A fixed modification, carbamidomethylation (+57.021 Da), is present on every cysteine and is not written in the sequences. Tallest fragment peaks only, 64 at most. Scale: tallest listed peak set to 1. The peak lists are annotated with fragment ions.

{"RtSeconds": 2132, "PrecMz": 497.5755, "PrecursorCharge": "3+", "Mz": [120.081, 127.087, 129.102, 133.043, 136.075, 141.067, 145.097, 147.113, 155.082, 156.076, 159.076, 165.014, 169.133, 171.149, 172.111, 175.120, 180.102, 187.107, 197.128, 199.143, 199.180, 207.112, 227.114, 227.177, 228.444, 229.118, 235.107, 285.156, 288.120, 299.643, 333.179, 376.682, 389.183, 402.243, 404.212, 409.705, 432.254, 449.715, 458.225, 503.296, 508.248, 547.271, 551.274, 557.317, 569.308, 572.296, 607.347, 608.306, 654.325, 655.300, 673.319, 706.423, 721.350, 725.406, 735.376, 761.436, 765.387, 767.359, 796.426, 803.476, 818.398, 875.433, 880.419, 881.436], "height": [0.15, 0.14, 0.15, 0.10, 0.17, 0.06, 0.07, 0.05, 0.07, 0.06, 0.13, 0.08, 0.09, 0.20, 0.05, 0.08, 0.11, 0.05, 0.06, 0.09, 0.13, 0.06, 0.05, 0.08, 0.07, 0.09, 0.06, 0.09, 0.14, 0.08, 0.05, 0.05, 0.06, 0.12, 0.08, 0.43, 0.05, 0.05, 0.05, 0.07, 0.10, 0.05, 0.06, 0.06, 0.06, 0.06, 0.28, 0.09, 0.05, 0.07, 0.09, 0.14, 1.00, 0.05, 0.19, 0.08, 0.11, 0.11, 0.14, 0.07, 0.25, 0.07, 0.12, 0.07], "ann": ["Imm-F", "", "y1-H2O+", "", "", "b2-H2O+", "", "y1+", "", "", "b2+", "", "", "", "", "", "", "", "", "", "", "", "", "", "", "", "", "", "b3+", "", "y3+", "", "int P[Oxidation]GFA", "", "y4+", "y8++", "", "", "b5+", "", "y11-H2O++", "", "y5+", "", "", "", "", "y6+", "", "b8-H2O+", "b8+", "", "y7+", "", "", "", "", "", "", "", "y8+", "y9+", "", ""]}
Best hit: TGEIGASGPP[Oxidation]GFAGEK
Certainty: 90%
Molecular formula: C64H99N17O24
Calculated monoisotopic mass: 1489.7049 Da
Explained intensity: 43%
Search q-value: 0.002
Protein: Collagen alpha-2(I) chain (Col1a2, P02466)
Position in protein: 837-852
Protein's organism: Rattus norvegicus
Neutral mass: 1489.705 Da
Order not shown by the fragments: T1-G2, I4-G5, A6-S7, G14-E15

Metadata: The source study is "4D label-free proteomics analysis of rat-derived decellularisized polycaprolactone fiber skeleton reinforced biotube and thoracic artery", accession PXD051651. The sample material stems from Rattus norvegicus. Recorded for this sample: material: decellularized polycaprolactone fiber reinforced biotube. The peptides come from proteins digested with trypsin. Precursors were fragmented using HCD; instrument: Orbitrap Fusion.